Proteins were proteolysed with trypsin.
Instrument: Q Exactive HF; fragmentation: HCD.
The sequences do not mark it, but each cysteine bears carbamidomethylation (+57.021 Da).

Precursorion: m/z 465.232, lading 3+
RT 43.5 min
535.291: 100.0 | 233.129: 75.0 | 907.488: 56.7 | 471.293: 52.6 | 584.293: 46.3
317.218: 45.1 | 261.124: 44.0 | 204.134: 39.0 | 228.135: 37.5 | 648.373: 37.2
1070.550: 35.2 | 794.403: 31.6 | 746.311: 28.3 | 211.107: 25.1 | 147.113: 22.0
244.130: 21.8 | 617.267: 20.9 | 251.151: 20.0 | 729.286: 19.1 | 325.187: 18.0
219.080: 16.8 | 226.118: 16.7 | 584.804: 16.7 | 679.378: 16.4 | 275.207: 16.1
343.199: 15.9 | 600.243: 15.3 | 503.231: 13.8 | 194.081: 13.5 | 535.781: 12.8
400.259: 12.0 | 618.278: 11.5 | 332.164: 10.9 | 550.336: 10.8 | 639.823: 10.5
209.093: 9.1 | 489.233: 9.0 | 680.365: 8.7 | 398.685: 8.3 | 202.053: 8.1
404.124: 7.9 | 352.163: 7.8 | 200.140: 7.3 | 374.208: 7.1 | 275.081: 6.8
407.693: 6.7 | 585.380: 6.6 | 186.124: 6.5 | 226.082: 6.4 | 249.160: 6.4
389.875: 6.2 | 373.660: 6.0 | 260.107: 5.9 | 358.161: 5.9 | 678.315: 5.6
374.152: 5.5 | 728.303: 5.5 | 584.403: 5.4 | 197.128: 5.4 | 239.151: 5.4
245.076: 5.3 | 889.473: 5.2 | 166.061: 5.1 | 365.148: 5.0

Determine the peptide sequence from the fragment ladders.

The precursor ion at m/z 465.232 carries charge 3+, so its neutral mass is 1392.674 Da.

y series, C-terminal end first, starting from the mass of water plus a proton (19.018):
y1 147.113: +128.095 = K
y2 204.134: +57.021 = G
y3 317.218: +113.084 = L/I
y5 535.291: +218.073 = a gap (could be A + M(+15.99), or M + S, in either order)
y6 648.373: +113.082 = L/I
Going from the last y ion to the whole peptide (MH+): 745.31 = a gap, not read here

Series: b; read from: N-terminus; start: a proton (1.007):
b2 244.130: +243.123 = a gap (could be D + K, or R + S, in either order)
b3 343.199: +99.069 = V
b4 503.231: +160.032 = C(+57.02)
b5 617.267: +114.036 = N
b6 746.311: +129.044 = E

Combined: [gap 243.123]VCNEL[gap 218.073]LGK. These steps give only the mass of each gap. I and L are not distinguished.

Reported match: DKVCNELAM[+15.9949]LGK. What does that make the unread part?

243.123 Da is DK, whose residues add up to 243.122.
218.073 Da is AM[+15.9949], whose residues add up to 218.073.
Calculated mass 1392.674 Da; observed 1392.674 Da.

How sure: confident
Ion assignments:
mz,ion
147.113,y1
186.124,y2-H2O
204.134,y2
226.118,b2-H2O
244.130,b2
317.218,y3
325.187,b3-H2O
332.164,internal-LAM[+15.9949]
343.199,b3
365.148,b6-NH3 2+
373.660,b6 2+
374.152,internal-VCN
404.124,internal-CNE
471.293,y5-CH4SO
503.231,b4
535.291,y5
600.243,b5-NH3
617.267,b5
639.823,y11 2+
648.373,y6
728.303,b6-H2O
729.286,b6-NH3
746.311,b6
Another precursor seems to contribute: VQPYLDEFQKK, charge 3, m/z 465.58; its peaks: b2 228.135, y2 275.207, y4 550.336, y5 679.378, y6 794.403, y7 907.488, y8 1070.550